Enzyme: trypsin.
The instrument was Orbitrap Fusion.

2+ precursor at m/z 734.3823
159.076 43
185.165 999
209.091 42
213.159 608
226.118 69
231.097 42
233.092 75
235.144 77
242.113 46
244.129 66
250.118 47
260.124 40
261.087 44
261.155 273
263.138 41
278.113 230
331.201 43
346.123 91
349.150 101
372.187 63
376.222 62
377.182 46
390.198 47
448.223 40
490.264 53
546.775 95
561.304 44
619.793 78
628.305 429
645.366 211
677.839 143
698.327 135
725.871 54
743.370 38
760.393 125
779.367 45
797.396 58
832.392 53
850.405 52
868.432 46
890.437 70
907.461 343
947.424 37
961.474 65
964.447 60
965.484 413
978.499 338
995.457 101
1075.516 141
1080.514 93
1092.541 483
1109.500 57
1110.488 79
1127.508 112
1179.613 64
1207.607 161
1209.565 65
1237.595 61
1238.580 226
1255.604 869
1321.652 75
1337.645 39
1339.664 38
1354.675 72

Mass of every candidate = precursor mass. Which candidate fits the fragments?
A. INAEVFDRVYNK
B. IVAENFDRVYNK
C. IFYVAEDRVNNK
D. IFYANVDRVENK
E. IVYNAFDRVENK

The peptide is IVYNAFDRVENK (E). Matched fragment ions of the b and y series: 5 for A, 8 for B, 5 for C, 8 for D and 18 for E.

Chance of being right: 99%
Assigned peaks: a(2) at 185.165; b(2) at 213.159; int VY-CO at 235.144; y(2)-NH3 at 244.129; int YN-CO at 250.118; y(2) at 261.155; int VY at 263.138; int YN at 278.113; int YNA at 349.150; y(3)-H2O at 372.187; b(3) at 376.222; int VYN at 377.182; y(3) at 390.198; b(4) at 490.264; y(9)++ at 546.775; b(5) at 561.304; y(10)-NH3++ at 619.793; y(10)++ at 628.305; y(5) at 645.366; y(11)++ at 677.839; p-NH3++ at 725.871; y(6)-NH3 at 743.370; y(6) at 760.393; y(7)-NH3 at 890.437; y(7) at 907.461; y(8) at 978.499; y(9)-NH3 at 1075.516; y(9) at 1092.541; a(10) at 1179.613; b(10) at 1207.607; y(10)-H2O at 1237.595; y(10)-NH3 at 1238.580; y(10) at 1255.604; b(11) at 1321.652; y(11)-NH3 at 1337.645; y(11) at 1354.675